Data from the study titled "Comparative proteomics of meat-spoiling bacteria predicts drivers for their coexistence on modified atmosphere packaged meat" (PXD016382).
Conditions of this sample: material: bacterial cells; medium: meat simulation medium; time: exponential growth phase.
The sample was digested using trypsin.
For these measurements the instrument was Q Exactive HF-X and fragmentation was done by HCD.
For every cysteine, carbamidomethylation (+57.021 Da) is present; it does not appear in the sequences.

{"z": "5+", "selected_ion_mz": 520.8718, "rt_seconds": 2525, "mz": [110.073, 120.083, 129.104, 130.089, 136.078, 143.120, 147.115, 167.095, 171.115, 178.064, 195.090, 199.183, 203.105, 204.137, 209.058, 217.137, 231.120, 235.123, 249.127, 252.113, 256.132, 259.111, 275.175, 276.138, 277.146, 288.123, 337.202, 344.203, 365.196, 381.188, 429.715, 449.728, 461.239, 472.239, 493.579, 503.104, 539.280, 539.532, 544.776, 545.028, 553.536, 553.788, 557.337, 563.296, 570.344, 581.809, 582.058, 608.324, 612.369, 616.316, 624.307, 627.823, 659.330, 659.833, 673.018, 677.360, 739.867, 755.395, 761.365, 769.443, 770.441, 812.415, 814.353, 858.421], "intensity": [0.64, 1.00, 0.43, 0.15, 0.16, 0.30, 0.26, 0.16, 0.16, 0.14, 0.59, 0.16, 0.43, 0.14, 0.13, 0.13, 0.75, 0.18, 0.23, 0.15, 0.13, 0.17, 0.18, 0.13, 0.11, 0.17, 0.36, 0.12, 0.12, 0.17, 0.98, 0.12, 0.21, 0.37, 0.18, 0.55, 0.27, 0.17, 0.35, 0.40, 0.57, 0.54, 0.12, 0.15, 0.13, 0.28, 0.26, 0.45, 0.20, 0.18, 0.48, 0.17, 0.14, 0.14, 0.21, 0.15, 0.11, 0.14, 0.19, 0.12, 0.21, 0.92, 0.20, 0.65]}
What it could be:
  EFIGHGIGPTIHESPAVPHYGEAGK, probability 90%
Modified residues: none | Intensity explained: 40% | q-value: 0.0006 | Residues the ladder does not order: E1-H5, G6-I7, G8-I11, H12-S14, P15-V17, G21-E22
What each peak is: 147.115 y1, 204.137 y2, 275.175 y3, 461.239 y5, 624.307 y6, 761.365 y7, 381.188 y7 2+, 858.421 y8, 429.715 y8 2+, 563.296 y11 2+, 739.867 y14 2+, 493.579 y14 3+, 616.316 y18 3+, 673.018 y20 3+, 129.104 y1-H2O, 130.089 y1-NH3, 259.111 b2-H2O, 249.127 a2, 252.113 int GHG, 256.132 int GPT, 365.196 int IGHG, 110.073 imm. H, 120.083 imm. F, 136.078 imm. Y
Looks chimeric with: TEGFGGFTAR [z=2] - 288.123 b3, 608.324 y6, 755.395 y7, 812.415 y8